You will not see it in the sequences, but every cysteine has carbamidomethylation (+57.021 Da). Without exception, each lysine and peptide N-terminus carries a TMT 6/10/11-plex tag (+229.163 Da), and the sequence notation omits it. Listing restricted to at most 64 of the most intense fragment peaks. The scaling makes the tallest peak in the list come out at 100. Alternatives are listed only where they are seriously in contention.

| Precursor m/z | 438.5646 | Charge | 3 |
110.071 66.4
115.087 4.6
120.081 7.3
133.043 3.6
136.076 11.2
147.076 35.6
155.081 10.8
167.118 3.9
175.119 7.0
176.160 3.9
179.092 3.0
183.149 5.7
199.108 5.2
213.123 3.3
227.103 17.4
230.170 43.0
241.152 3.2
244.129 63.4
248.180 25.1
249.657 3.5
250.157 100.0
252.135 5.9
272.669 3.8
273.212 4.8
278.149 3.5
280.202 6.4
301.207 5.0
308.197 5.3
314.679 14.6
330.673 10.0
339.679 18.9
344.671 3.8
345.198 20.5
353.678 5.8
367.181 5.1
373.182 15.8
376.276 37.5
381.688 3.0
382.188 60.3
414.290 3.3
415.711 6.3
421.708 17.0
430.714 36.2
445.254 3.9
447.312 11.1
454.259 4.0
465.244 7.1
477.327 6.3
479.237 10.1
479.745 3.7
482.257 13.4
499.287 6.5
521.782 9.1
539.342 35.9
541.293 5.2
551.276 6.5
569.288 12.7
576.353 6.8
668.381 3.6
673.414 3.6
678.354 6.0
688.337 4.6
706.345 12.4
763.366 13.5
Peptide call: DHSHGPPLPQ
Reliability: 0.99
Chemical formula: C55[13C]4H89N16[15N]O17
Theoretical neutral mass: 1312.6727 Da
Precursor error: -0.5 ppm
Explained intensity: 55%
Cleavages seen: 9 of 9
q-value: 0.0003
Source protein: Histidine-rich glycoprotein (HRG, P04196)
Residues: 305-314
Neutral mass: 1312.672 Da
Peptide ends: one end was not made by the enzyme
Peaks accounted for: [(147.076, "y(1)+ +Q"), (244.129, "y(2)+ +P"), (454.259, "y(4)+ +PL"), (278.149, "y(8)+++"), (345.198, "b(1)+ +D"), (482.257, "b(2)+ +H"), (569.288, "b(3)+ +S"), (706.345, "b(4)+ +H"), (353.678, "b(4)++"), (763.366, "b(5)+ +G"), (382.188, "b(5)++"), (430.714, "b(6)++ +P"), (479.237, "b(7)++ +P"), (227.103, "y(2)-NH3+"), (551.276, "b(3)-H2O+"), (688.337, "b(4)-H2O+"), (344.671, "b(4)-H2O++"), (373.182, "b(5)-H2O++"), (421.708, "b(6)-H2O++"), (541.293, "a(3)+"), (678.354, "a(4)+"), (155.081, "int(GP)"), (252.135, "int(GPP)"), (308.197, "int(PPL)"), (110.071, "immonium H"), (230.170, "tag ion")]

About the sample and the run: organism=Homo sapiens. Sample conditions: material: vitreous humor. The peptides result from digestion with trypsin. Fragment spectra were generated by HCD and measured on Orbitrap Exploris 480.